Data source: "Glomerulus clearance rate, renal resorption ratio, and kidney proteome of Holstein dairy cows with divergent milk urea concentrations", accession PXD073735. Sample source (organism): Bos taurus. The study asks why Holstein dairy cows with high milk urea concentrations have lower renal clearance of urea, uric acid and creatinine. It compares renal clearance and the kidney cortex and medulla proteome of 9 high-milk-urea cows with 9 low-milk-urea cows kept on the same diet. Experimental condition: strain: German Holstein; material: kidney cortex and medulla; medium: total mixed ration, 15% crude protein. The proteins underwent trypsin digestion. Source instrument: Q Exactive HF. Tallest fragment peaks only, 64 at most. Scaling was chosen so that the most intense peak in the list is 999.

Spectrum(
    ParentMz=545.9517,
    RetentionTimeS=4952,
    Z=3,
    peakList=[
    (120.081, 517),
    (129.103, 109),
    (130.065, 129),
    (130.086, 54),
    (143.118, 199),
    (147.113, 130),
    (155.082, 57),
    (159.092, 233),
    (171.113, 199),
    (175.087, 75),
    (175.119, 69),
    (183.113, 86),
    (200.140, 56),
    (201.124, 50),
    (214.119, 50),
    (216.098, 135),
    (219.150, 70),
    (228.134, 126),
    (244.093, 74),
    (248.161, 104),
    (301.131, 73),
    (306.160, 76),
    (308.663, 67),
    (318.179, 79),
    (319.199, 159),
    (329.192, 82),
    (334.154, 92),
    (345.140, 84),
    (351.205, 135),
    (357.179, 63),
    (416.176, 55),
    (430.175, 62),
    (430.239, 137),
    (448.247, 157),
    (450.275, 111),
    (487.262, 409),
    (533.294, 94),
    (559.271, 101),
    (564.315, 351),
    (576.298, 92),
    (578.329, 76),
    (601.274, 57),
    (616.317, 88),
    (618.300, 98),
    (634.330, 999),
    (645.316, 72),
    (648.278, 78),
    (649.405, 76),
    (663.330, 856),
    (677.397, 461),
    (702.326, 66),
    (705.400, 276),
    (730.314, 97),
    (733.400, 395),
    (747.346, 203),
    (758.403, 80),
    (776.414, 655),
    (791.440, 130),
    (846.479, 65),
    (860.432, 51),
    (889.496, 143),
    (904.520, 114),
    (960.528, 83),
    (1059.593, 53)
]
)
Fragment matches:
147.113: y1
248.161: y2
319.199: y3
448.247: y4
576.298: y5
663.330: y6
776.414: y7
889.496: y8
171.113: b2
318.179: b3
618.300: b5
747.346: b6
860.432: b7
129.103: y1-18
130.086: y1-17
559.271: y5-17
645.316: y6-18
758.403: y7-18
601.274: b5-17
730.314: b6-17
143.118: a2
183.113: internal LS-18
201.124: internal LS
216.098: internal SQ
244.093: internal NE
301.131: internal WN
306.160: internal FW-28
334.154: internal FW
345.140: internal SQE
357.179: internal NEL
416.176: internal SQEA
430.175: internal WNE
120.081: immonium F
159.092: immonium W
Candidate: VAFWNELLSQEATK
Est. probability: 0.99
Alternatives: none in contention
Modifications: none; Elemental formula: C75H114N18O23; Theoretical neutral mass: 1634.8304 Da; Precursor error: +1.7 ppm; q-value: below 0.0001
Likely co-fragmented peptide: AGVPPGVVNIVFGTGPR [z=3] - y1 175.119, b3 228.134, y3 329.192, y4 430.239, y5 487.262, b7 578.329, y6 634.330, b8 677.397, y7 733.400, b9 791.440, y8 846.479, b10 904.520, y9 960.528, y10 1059.593